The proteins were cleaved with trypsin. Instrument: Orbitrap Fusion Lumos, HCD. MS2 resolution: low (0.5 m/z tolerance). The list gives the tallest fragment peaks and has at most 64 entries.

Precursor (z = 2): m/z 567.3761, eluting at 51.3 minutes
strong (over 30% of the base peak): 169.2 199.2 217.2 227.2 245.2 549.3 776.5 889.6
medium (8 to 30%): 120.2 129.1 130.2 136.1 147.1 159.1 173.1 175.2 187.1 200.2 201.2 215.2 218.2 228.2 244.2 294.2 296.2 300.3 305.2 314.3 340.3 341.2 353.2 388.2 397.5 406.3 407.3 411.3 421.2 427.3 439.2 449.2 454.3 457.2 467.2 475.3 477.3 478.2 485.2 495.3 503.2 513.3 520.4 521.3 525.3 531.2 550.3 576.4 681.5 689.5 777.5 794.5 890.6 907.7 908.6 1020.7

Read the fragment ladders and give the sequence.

With a charge of 2+, the precursor at m/z 567.3761 amounts to 1132.738 Da as a neutral molecule.

y fragments, read from the C-terminus, starting with one water and one proton (19.018):
y1 147.1: +128.1 = K/Q
y3 388.2: +241.1 = a gap that fits K/Q + L/I (order open)
y4 525.3: +137.1 = H
y(n) 681.5: +156.2 = a gap that fits R, or G + V (order open)
y(n) 794.5: +113.0 = L/I
y(n) 907.7: +113.2 = L/I
y(n) 1020.7: +113.0 = L/I
Remaining mass between the last y ion and MH+: 113.0 = L/I

The b series goes from the N-terminus, and its starting value is a proton (1.007):
b2 227.2: +226.2 = a gap that fits E + P, or L/I + L/I (order open)
b3 340.3: +113.1 = L/I

Together the steps give LLLL<gap 156.2>H<gap 241.1>(K/Q), with each open stretch written as its mass. L stands for leucine or isoleucine, which have the same mass.

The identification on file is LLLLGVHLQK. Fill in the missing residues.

- GV: calculated 156.090, observed 156.2
- LQ: calculated 241.143, observed 241.1
The peptide's calculated mass is 1132.733 Da.

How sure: near certain, 99%
Identified fragments: [(129.1, "y1-H2O"), (147.1, "y1"), (199.2, "a2"), (227.2, "b2"), (340.3, "b3"), (388.2, "y3"), (454.3, "y8++"), (525.3, "y4"), (681.5, "y6"), (794.5, "y7"), (907.7, "y8"), (908.6, "y8 13C"), (1020.7, "y9")]